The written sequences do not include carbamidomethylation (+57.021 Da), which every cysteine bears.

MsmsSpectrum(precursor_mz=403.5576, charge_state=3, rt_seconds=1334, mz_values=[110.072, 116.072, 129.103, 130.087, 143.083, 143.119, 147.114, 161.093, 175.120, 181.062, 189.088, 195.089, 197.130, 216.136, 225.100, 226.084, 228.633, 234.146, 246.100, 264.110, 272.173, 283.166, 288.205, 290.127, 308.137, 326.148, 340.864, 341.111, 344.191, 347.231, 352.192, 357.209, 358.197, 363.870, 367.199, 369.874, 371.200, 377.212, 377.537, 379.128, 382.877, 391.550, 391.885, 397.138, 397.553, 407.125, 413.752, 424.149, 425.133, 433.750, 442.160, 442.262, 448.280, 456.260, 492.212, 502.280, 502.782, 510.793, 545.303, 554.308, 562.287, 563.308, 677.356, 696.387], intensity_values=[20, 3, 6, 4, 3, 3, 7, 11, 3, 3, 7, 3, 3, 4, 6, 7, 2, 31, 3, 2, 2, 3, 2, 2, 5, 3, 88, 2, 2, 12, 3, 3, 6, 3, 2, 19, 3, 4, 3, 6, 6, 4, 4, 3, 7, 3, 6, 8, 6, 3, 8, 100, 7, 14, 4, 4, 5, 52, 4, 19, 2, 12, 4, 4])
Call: TSHGITRPSPR, high, 99%
Monoisotopic mass: 1207.6422 Da | Share of listed intensity explained: 66% | Backbone bonds with an ion: 8 of 10
Annotated peaks:
mz,ion
175.120,y1
272.173,y2
456.260,y4
228.633,y4(2+)
357.209,y6(2+)
413.752,y7(2+)
442.262,y8(2+)
510.793,y9(2+)
340.864,y9(3+)
554.308,y10(2+)
369.874,y10(3+)
189.088,b2
326.148,b3
696.387,y6-17
433.750,y8-17(2+)
502.280,y9-17(2+)
545.303,y10-18(2+)
308.137,b3-18
161.093,a2
397.553,precursor-18(3+)
195.089,int(HG)
225.100,int(SH)
110.072,imm(H)
502.782,y9-17(2+) iso1

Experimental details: In terms of species, the sample is from Homo sapiens. Tandem mass spectra were obtained by HCD.